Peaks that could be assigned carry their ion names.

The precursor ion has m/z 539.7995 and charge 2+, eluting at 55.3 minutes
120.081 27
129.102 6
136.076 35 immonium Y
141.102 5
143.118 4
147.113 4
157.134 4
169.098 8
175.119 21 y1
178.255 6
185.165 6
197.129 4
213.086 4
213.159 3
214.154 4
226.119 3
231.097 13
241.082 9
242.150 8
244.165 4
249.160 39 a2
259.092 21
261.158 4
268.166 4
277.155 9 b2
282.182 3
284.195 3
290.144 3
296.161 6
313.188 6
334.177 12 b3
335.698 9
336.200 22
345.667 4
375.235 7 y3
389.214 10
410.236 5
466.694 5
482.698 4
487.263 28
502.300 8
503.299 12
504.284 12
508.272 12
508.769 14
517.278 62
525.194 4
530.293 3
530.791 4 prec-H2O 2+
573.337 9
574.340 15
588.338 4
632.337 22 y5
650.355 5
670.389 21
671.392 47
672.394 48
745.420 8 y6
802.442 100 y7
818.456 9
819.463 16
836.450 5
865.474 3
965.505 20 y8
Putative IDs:
#1 LYGLQESLR (confidence 0.99)
Mods: none; Chemical formula: C48H79N13O15; Monoisotopic mass: 1077.5819 Da; Precursor error: +2.4 ppm; Cleavages seen: 6 of 8; Stretches of unproven order: Q5-E6, S7-L8

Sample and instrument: Sample: Moorella thermoacetica ATCC 39073. The peptides come from proteins digested with trypsin. These are HCD spectra acquired on Orbitrap Fusion Lumos.